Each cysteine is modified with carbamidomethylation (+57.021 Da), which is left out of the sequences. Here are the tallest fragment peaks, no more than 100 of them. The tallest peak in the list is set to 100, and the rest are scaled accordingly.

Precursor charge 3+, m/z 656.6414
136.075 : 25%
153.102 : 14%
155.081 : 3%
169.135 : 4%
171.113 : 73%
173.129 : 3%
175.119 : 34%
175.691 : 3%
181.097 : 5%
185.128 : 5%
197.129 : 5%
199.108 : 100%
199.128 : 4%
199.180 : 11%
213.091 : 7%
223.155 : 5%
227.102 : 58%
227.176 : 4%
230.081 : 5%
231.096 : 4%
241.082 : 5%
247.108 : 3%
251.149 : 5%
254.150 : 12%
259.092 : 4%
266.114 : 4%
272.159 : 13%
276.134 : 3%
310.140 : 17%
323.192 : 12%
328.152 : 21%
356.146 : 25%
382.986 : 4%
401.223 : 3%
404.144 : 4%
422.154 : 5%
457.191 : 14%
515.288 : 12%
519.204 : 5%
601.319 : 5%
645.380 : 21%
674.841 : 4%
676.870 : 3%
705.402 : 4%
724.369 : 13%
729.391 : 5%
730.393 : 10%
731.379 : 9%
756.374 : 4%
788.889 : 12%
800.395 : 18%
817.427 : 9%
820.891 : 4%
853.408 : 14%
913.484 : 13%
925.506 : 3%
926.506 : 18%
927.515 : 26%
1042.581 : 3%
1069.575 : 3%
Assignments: {"175.119": "y1", "645.380": "y5", "323.192": "y5 2+", "817.427": "y7", "515.288": "y9 2+", "601.319": "y11 2+", "674.841": "y12 2+", "756.374": "y13 2+", "820.891": "y14 2+", "199.108": "b2", "328.152": "b3", "457.191": "b4", "401.223": "y3-NH3", "800.395": "y7-NH3", "913.484": "y8-NH3", "724.369": "y13-CH4SO 2+", "788.889": "y14-CH4SO 2+", "181.097": "b2-H2O", "310.140": "b3-H2O", "171.113": "a2", "227.102": "int. PE", "231.096": "int. EE-CO", "241.082": "int. EE-H2O", "259.092": "int. EE", "356.146": "int. PEE", "404.144": "int. EEY-H2O", "422.154": "int. EEY", "136.075": "Imm-Y"}
Candidate: TPEEYM(ox)GDVIGDLNSRR [0.99]
PTMs: oxidation on M6
Formula: C81H130N24O31S
Calculated monoisotopic mass: 1966.9055 Da
Matched intensity: 71%
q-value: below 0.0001
Precursor neutral mass: 1966.902 Da
Order not shown by the fragments: T1-P2, G7-D8, V9-I10, G11-D12, L13-R16

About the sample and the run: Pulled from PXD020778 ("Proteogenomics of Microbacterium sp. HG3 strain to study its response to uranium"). Sample organism: Microbacterium sp. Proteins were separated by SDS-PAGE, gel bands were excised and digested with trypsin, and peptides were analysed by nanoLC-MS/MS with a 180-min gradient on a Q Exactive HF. The sample: strain: HG3. The sample was digested using trypsin. Mass spectrometer used: Q Exactive HF.